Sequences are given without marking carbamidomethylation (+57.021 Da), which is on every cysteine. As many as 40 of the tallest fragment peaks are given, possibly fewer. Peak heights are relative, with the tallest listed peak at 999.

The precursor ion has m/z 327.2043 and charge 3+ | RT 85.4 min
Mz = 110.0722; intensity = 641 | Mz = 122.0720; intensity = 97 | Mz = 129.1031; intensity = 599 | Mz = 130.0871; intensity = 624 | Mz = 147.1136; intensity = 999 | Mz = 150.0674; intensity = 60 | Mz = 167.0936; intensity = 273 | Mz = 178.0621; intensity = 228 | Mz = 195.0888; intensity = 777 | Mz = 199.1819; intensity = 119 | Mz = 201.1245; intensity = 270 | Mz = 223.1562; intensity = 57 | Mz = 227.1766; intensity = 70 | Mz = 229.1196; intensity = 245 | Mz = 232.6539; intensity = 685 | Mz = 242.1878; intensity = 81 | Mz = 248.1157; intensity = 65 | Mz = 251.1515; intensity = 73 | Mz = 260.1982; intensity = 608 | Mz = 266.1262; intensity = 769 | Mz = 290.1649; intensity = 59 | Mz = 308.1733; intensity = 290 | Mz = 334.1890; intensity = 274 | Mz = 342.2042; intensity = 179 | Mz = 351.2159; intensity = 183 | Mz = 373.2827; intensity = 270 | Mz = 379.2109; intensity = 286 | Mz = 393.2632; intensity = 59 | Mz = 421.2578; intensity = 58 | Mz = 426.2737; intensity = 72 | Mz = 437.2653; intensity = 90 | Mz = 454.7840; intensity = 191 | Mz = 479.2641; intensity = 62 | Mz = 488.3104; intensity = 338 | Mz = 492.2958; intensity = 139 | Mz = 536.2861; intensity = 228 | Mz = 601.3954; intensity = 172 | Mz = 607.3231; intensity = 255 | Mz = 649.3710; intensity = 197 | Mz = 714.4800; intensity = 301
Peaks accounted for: 147.1136 is y1 | 195.0888 is int GH | 266.1262 is b3 | 110.0722 is immonium H | 130.0871 is y1-NH3 | 260.1982 is y2 | 129.1031 is y1-H2O | 488.3104 is y4 | 714.4800 is y6 | 308.1733 is int GHL | 379.2109 is b4 | 167.0936 is int GH-CO | 201.1245 is int LD-CO | 373.2827 is y3 | 607.3231 is b6 | 229.1196 is int LD | 454.7840 is y8++ | 351.2159 is a4 | 342.2042 is int LLD | 601.3954 is y5 | 492.2958 is b5 | 199.1819 is int LL-CO | 242.1878 is y2-H2O | 251.1515 is int HL | 426.2737 is y7++ | 227.1766 is int LL | 248.1157 is b3-H2O | 479.2641 is int HLLD | 421.2578 is int GHLL | 223.1562 is int HL-CO
Call: AGHLLDLLK, probability 0.99
PTMs: none | Calculated monoisotopic mass: 978.5862 Da | Precursor mass error: +4.9 ppm | Intensity explained: 82% | Protein match: Caspase recruitment domain-containing protein 14 (CARD14, Q9BXL6) | Taxon: Homo sapiens | Observed mass: 978.591 Da

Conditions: Organism(s): Homo sapiens. For digestion, trypsin was used. Peptides were fragmented with HCD.